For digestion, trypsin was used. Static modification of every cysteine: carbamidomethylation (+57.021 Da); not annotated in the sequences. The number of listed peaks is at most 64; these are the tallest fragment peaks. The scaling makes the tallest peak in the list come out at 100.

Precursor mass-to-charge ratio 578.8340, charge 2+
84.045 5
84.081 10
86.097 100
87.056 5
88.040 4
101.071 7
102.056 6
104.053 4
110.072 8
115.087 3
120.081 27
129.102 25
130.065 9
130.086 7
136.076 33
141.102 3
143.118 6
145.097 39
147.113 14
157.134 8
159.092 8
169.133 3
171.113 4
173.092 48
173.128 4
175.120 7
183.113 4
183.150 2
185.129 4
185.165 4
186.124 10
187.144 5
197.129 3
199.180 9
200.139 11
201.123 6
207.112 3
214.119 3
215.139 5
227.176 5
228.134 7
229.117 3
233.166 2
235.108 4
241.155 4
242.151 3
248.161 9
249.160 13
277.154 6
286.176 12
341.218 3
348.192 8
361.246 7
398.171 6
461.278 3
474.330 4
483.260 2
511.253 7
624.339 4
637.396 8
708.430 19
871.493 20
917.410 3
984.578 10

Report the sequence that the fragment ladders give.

Converting the precursor at m/z 578.8340 (2+) to neutral mass gives 1155.653 Da.

y fragments, read from the C-terminus, starting with one water and one proton (19.018):
y1 147.113: +128.095 = K
y2 248.161: +101.048 = T
y3 361.246: +113.085 = L/I
y4 474.330: +113.084 = L/I
y5 637.396: +163.066 = Y
y6 708.430: +71.034 = A
y7 871.493: +163.063 = Y
y8 984.578: +113.085 = L/I
What is left from the last y ion to MH+: 172.08 = a gap that may be A + T (this step gives no order)

b series, N-terminal residue first, counted from a proton (1.007):
b2 173.092: +172.085 = a gap that may be A + T (this step gives no order)
b3 286.176: +113.084 = L/I

Together the steps give [172.085]LYAYLLTK, with each open stretch written as its mass. L = Leu or Ile.

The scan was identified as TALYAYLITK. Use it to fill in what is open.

Gap 172.085 -> TA (172.085)
Peptide mass: 1155.654 Da (calculated).

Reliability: 0.99
Labelled peaks:
147.113: y1
248.161: y2
361.246: y3
474.330: y4
637.396: y5
708.430: y6
871.493: y7
984.578: y8
173.092: b2
286.176: b3
129.102: y1-H2O
130.086: y1-NH3
145.097: a2
157.134: internal-AL-CO
185.129: internal-AL
187.144: internal-IT-CO
197.129: internal-IT-H2O
199.180: internal-LI-CO
207.112: internal-YA-CO
215.139: internal-IT
227.176: internal-LI
235.108: internal-YA
249.160: internal-LY-CO
277.154: internal-LY
348.192: internal-ALY
398.171: internal-YAY
461.278: internal-AYLI
511.253: internal-LYAY
84.081: imm(K-NH3)
86.097: imm(L/I)
136.076: imm(Y)